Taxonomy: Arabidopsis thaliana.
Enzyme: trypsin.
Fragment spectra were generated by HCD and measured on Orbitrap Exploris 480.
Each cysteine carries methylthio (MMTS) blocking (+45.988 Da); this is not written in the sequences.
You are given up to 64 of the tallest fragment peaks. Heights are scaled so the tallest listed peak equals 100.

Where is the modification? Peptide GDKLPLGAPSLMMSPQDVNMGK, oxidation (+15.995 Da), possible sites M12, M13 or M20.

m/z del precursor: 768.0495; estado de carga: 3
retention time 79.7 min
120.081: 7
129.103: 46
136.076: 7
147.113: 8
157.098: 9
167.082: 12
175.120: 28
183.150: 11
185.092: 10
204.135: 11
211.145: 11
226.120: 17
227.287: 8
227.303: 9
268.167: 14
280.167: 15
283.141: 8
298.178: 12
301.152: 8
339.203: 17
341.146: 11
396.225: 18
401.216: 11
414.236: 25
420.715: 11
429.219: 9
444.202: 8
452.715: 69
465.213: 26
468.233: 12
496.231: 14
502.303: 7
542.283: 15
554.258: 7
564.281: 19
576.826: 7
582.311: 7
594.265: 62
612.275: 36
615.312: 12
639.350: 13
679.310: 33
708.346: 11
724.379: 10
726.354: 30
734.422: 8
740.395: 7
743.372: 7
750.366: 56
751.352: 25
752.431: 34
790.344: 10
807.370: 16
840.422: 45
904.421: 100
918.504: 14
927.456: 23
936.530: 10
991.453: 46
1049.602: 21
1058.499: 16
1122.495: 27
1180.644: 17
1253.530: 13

The modification lies on M20, hence GDKLPLGAPSLMMSPQDVNM(ox)GK. y8++ at 452.715, y8+ at 904.421 and y9+ at 991.453 can be explained by M20 but not by M13. On the basis of y8++ at 452.715, y8+ at 904.421 and y9+ at 991.453, the site that fits is M20, not M12.

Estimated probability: 0.99
Peak assignments: 129.103: y1-H2O+, 147.113: y1+, 157.098: internal-PS-CO, 167.082: internal-PS-H2O, 183.150: internal-LP-CO, 185.092: internal-PS, 204.135: y2+, 211.145: internal-LP, 226.120: internal-PQ, 268.167: internal-PLG, 280.167: internal-PSL-H2O, 283.141: b3-H2O+, 298.178: internal-PSL, 301.152: b3+, 339.203: internal-PLGA, 341.146: internal-PQD, 396.225: b4-H2O+, 401.216: y4-CH4SO+, 414.236: b4+, 420.715: y8-CH4SO++, 429.219: internal-PSLM, 444.202: y8-NH3++, 452.715: y8++, 465.213: y4+, 496.231: y9++, 554.258: internal-PQDVN, 564.281: y5+, 582.311: b12-NH3++, 615.312: y6-CH4SO+, 679.310: y6+, 734.422: b8-H2O+, 743.372: y7-CH4SO+, 752.431: b8+, 790.344: y7-NH3+, 807.370: y7+, 840.422: y8-CH4SO+, 904.421: y8+, 918.504: b10-H2O+, 927.456: y9-CH4SO+, 991.453: y9+, 1049.602: b11+, 1058.499: y10-CH4SO+, 1122.495: y10+, 1180.644: b12+, 1253.530: y11+